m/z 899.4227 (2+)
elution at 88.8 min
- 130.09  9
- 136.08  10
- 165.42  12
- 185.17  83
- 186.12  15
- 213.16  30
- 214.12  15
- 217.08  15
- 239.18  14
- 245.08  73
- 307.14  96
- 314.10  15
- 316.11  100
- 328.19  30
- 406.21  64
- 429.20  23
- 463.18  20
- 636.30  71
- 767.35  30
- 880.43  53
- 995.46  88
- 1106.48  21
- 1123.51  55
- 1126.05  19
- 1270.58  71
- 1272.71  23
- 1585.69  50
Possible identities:
* LVDEAFQDLMTEVC[+57.0215]K (almost certain, 99%)
Chemical formula: C77H124N18O27S2
Calculated monoisotopic mass: 1796.8325 Da
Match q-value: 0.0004
Protein match: Myomesin-1 (Myom1, Q62234)
Position in protein: 1425-1439
Taxon: Mus musculus
Measured neutral mass: 1796.831 Da
Order not shown by the fragments: L1-V2, E4-A5, T11-E12, C14-K15
Fragment matches: 316.11: int(DEA), 307.14: y2, 995.46: y8, 185.17: a2, 245.08: int(DE), 1270.58: y10, 636.30: y5, 406.21: y3, 1123.51: y9, 880.43: y7, 1585.69: y13, 328.19: b3, 213.16: b2, 767.35: y6, 1106.48: y9-NH3, 463.18: int(DEAF), 217.08: int(DE-CO), 130.09: y1-NH3

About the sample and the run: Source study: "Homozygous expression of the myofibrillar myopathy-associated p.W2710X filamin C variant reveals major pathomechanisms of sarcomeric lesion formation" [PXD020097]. The sample was prepared from Mus musculus. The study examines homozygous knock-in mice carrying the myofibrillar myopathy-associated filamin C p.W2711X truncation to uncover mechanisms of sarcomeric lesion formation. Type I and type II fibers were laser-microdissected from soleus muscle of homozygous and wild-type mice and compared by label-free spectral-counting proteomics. Sample details: material: soleus muscle fiber sarcoplasm, laser-microdissected; extract: tryptic digest. Enzymatic digestion was performed using trypsin. The measurements were made on Q Exactive.